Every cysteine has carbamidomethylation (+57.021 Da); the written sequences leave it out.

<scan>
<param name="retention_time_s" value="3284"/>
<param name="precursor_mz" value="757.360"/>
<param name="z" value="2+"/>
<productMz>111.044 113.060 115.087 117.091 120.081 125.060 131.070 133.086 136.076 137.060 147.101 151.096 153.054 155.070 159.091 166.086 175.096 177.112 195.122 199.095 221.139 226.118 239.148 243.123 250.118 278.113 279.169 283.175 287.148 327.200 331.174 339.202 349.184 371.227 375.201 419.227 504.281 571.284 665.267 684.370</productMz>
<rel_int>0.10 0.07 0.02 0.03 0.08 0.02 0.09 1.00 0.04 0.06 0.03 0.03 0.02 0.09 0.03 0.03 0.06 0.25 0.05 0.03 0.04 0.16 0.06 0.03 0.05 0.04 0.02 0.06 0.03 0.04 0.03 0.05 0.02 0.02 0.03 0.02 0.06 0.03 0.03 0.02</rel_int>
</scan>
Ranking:
  NYSNWPTFPQIF (favoured, 75%)
  something else (outside chance, 25%)
Fragment annotation:
ion	m/z
F immonium	120.081
y4	504.281
a2	250.118
b2	278.113
Y immonium	136.076
b5	665.267
W immonium	159.091
y1	166.086
y2	279.169

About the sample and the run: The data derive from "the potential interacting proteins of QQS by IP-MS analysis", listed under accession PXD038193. organism=Arabidopsis thaliana. Anthers at flower stages 12-15 were collected; proteins were immunoprecipitated via the FLAG or GFP tag and analysed by LC-MS/MS on an LTQ instrument. Sample details: material: anthers; time: flower stage 12-15; genotype: QQS overexpression (35S:QQS-Flag); extract: anti-FLAG immunoprecipitation. Protein digestion was performed with trypsin. These are HCD spectra acquired on LTQ.